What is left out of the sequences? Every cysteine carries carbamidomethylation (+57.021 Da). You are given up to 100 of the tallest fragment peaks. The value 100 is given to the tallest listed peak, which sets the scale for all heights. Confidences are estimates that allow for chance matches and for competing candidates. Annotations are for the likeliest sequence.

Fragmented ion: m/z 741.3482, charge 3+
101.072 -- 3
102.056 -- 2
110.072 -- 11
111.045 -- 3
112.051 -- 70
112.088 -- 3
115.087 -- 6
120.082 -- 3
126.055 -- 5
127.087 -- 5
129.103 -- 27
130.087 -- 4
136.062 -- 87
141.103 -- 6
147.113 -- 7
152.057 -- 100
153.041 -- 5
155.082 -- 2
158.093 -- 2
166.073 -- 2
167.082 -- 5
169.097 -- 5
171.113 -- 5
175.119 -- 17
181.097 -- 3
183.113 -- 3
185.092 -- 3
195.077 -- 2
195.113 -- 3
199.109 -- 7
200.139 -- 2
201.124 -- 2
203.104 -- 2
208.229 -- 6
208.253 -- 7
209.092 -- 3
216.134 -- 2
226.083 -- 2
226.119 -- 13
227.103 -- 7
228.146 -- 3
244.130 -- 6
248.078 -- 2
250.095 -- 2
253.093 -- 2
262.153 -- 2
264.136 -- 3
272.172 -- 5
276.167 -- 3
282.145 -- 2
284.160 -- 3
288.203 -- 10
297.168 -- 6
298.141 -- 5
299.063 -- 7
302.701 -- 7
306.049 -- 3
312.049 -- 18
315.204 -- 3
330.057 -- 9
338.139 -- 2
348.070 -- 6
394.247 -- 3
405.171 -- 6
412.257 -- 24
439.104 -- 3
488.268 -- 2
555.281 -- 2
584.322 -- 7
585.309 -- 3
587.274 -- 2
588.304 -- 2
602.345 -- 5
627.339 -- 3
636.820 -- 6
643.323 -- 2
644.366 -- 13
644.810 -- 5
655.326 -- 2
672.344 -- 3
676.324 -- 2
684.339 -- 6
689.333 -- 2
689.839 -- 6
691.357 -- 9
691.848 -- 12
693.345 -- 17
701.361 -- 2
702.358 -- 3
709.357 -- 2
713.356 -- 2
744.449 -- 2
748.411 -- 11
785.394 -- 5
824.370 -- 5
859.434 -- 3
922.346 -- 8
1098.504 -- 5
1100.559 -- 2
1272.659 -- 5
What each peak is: y1+ = 147.113, y7+ = 744.449, y11++ = 588.304, y12+ = 1272.659, y12++ = 636.820, y13++ = 672.344, y15++ = 785.394, b2+ = 244.130, y1-H2O+ = 129.103, y1-NH3+ = 130.087, b2-H2O+ = 226.119, b2-NH3+ = 227.103, b5-H3PO4+ = 555.281, a2+ = 216.134, imm. E = 102.056, imm. R-NH3 = 112.088
Assignment: DKT(ph)VEPEAPTNTDSSRPAVK
Probability correct: 0.90
Theoretical neutral mass: 2221.0264 Da
Precursor error: -1.6 ppm
Matched intensity: 13%
Bond coverage: 7 of 19
From protein: SET-3 (set-3, Q7SDP1)
Protein positions: 585-604
Order taken from the database: D1-K2, T3-E5, P6-E7, T10-D13, S14-V19

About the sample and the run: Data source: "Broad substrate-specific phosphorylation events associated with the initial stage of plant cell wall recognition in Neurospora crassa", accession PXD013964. organism=Neurospora crassa. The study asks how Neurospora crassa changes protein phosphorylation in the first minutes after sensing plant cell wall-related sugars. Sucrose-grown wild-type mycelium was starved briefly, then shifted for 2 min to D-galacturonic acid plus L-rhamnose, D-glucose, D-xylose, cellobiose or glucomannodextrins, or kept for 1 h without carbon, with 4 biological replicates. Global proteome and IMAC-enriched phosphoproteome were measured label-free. For digestion, trypsin was used. Mass spectrometer used: Q Exactive.